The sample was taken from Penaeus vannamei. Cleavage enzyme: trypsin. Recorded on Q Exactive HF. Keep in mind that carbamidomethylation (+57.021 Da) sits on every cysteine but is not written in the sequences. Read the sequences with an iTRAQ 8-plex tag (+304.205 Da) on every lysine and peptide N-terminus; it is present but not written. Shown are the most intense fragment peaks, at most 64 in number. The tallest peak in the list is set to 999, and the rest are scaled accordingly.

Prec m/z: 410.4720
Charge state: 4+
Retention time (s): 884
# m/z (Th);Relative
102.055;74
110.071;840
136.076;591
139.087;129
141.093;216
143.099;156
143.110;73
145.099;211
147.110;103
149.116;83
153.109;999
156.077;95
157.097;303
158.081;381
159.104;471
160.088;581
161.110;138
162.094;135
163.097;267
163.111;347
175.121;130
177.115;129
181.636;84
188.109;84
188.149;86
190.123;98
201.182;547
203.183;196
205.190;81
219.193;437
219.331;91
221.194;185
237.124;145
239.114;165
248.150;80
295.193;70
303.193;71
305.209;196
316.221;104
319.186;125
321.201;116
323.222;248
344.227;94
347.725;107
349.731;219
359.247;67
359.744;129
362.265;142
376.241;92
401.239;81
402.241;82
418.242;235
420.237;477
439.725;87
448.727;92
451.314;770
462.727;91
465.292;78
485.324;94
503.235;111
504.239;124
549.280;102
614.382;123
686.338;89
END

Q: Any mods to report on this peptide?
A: No.

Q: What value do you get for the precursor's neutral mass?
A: Evaluating 4 × (m/z − 1.00728) gives 1637.859 Da.

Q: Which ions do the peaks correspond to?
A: 451.31 -> y1 +K, 614.38 -> y2 +Y, 420.24 -> b1 +D, 549.28 -> b2 +E, 686.34 -> b3 +H, 462.73 -> b5 2+ +TH, 504.24 -> b6-H2O 2+, 102.06 -> immonium E, 110.07 -> immonium H, 136.08 -> immonium Y, 305.21 -> cleaved tag

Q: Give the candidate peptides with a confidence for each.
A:
1. DEHTHTYK (99%)

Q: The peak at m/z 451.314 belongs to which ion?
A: The signal at m/z 451.314 corresponds to y1, namely the last residue (K), charge 1+.

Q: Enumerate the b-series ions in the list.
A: b1, b2, b3 and b5.

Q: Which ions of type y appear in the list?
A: y1 and y2.

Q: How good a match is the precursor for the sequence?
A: The calculated m/z equals 410.4728; accordingly, the error equals -2.1 ppm.